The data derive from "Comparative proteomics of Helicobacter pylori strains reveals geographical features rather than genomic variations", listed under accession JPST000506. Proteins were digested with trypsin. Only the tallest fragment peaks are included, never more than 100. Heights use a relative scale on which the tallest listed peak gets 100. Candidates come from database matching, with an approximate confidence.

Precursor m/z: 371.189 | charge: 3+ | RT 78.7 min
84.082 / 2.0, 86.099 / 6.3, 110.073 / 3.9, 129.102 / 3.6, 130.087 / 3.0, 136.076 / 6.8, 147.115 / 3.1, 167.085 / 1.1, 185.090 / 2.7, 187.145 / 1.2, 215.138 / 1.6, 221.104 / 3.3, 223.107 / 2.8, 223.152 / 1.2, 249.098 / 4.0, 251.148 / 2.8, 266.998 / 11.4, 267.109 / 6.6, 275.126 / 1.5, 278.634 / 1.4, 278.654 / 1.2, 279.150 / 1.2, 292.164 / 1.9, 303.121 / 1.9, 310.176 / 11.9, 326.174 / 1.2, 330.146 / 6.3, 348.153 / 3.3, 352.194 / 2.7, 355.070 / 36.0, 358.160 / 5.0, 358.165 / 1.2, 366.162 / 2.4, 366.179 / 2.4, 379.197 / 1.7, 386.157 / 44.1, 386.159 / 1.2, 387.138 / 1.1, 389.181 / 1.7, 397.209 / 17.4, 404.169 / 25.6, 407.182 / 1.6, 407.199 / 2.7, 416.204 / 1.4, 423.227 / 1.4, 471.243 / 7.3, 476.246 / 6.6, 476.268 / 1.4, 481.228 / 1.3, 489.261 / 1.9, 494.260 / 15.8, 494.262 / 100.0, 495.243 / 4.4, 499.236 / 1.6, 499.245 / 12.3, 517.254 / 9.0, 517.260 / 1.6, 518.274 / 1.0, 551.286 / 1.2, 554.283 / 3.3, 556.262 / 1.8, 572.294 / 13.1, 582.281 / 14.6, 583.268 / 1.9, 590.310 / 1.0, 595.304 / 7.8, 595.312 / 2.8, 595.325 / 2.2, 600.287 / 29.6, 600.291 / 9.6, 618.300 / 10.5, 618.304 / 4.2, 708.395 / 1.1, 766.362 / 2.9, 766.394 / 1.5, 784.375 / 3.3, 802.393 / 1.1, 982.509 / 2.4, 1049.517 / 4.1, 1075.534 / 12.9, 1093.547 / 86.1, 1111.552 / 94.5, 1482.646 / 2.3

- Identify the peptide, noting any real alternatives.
  EHHITPSYK
Chance of being right: 99%
Alternative assignments: n/a

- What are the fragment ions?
  84.082 K-NH3 immonium; 86.099 L/I immonium; 110.073 H immonium; 129.102 y1-H2O; 130.087 y1-NH3; 136.076 Y immonium; 147.115 y1; 249.098 b2-H2O; 267.109 b2; 292.164 y2-H2O; 310.176 y2; 379.197 y3-H2O; 386.157 b3-H2O; 397.209 y3; 404.169 b3; 423.227 y7²⁺; 476.246 y4-H2O; 489.261 a4; 494.260 y4; 499.245 b4-H2O; 517.254 b4; 590.310 a5; 595.312 y5; 600.287 b5-H2O; 618.300 b5; 708.395 y6; 784.375 b7-H2O; 802.393 b7; 982.509 y8; 1111.552 parent

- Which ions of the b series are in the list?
  b2, b3, b4, b5 and b7.

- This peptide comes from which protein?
  Pyridine nucleotide-disulfide oxidoreductase (B0X56_04635, A0ABD6QWW5, Helicobacter pylori), residues 90 to 98 (other genes whose proteins hold it: 14).

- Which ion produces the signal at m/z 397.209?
  m/z 397.209: y3, the last 3 residues (SYK), charge 1+.